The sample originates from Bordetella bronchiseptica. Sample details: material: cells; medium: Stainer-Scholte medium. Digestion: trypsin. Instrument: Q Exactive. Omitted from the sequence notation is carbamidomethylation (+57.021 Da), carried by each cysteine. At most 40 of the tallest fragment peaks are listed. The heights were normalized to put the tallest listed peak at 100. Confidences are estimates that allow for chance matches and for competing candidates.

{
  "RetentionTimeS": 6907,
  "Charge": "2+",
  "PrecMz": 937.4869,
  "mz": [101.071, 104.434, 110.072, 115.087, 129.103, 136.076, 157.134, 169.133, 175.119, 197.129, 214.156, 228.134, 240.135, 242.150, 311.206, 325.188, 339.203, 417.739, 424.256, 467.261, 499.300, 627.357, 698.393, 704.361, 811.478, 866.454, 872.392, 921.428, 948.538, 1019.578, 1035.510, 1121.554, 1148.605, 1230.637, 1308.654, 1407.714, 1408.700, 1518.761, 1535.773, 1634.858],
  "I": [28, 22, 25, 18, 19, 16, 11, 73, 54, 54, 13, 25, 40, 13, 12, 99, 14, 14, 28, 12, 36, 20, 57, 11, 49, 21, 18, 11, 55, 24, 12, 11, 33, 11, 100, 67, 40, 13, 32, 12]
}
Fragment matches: 101.071: immonium Q; 110.072: immonium H; 115.087: a2; 169.133: int. PV-CO; 175.119: y1; 197.129: int. PV; 228.134: int. VQ; 240.135: b3; 311.206: a4; 325.188: int. PVQ; 339.203: b4; 424.256: int. PVQV; 467.261: b5; 499.300: y5; 627.357: y6; 698.393: y7; 704.361: y13 2+; 811.478: y8; 866.454: y16 2+; 948.538: y9; 1019.578: y10; 1148.605: y11; 1308.654: y12; 1407.714: y13; 1518.761: y14-NH3; 1535.773: y14; 1634.858: y15
Likeliest peptide: AAPVQVCEAHLAQGGPIR [firm, 99%]
Formula: C80H132N26O24S; Calculated monoisotopic mass: 1872.9629 Da; Mass error: -1.9 ppm; Matched intensity: 83%; Organism: Bordetella bronchiseptica